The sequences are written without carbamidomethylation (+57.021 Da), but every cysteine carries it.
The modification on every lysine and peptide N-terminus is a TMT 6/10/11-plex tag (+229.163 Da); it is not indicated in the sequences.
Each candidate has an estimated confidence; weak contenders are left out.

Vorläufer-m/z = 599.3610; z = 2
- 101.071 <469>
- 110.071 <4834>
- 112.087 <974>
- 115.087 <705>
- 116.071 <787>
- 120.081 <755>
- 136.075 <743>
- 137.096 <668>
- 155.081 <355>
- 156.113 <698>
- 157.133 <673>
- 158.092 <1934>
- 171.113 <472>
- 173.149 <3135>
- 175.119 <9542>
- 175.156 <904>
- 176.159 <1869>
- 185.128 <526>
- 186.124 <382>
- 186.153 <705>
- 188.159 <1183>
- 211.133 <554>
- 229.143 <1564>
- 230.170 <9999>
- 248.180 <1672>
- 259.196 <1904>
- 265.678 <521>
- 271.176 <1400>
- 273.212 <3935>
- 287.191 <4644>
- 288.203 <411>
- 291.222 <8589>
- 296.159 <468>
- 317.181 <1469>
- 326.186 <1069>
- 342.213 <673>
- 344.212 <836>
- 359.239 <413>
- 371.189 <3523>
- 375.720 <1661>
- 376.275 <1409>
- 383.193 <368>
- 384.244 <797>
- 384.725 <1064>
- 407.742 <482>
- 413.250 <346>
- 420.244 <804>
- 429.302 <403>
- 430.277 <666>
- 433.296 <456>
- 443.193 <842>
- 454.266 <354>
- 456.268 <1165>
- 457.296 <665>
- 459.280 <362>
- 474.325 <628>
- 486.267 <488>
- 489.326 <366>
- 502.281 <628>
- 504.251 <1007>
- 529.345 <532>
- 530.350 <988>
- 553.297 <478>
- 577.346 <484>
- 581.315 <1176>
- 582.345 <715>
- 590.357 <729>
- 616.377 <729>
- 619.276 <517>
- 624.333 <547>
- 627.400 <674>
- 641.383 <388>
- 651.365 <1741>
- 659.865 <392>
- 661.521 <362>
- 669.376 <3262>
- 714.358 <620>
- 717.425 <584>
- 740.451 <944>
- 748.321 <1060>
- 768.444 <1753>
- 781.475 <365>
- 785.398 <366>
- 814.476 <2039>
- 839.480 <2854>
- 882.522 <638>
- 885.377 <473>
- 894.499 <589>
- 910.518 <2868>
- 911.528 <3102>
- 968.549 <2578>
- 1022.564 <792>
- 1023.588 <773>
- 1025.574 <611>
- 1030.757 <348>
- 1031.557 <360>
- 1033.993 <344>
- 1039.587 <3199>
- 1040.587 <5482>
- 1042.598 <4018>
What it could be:
- GPPTSVAALR (confidence 99%)
Modifications: only the fixed ones; Calculated mass: 1196.7080 Da; Cleavages seen: 9 of 9; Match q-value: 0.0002; Protein: Breakpoint cluster region protein (Bcr, Q6PAJ1); Order taken from the database: none
Identified fragments: whole tag at 230.170, y1 at 175.119, b1 at 287.191, b5 at 669.376, y9 at 911.528, b8 at 910.518, b7 at 839.480, y8 at 814.476, y1-NH3 at 158.092, a1 at 259.196, b6 at 768.444, b5-H2O at 651.365, y2-NH3 at 271.176, y9++ at 456.268, imm(R-NH3) at 112.087, a6 at 740.451, b2 at 384.244, y6 at 616.377, parent-H2O++ at 590.357, b4 at 582.345, y3-NH3 at 342.213, y4 at 430.277, a8 at 882.522, y9-NH3 at 894.499, y7 at 717.425, y5 at 529.345, y8++ at 407.742, int PPTSVA at 553.297, int PPT at 296.159, y3 at 359.239, y2 at 288.203, a5 at 641.383, int PPTS at 383.193, y4-NH3 at 413.250
Looks chimeric with: GGGTPDANSLAPPGK/3 at m/z 599.67, with b2 at 344.212, y1 at 376.275, y2 at 433.296, b4 at 502.281, y3 at 530.350, y4 at 627.400, b6 at 714.358, b7 at 785.398

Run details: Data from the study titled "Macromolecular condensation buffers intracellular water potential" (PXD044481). organism=Mus musculus. Sample conditions: material: primary lung fibroblasts; tmt channels: control, hypoosmotic, hyperosmotic, low temperature, high temperature (duplicates) mixed in one run. enzyme=trypsin. The fragmentation method was HCD, and the measurements were made on Q Exactive.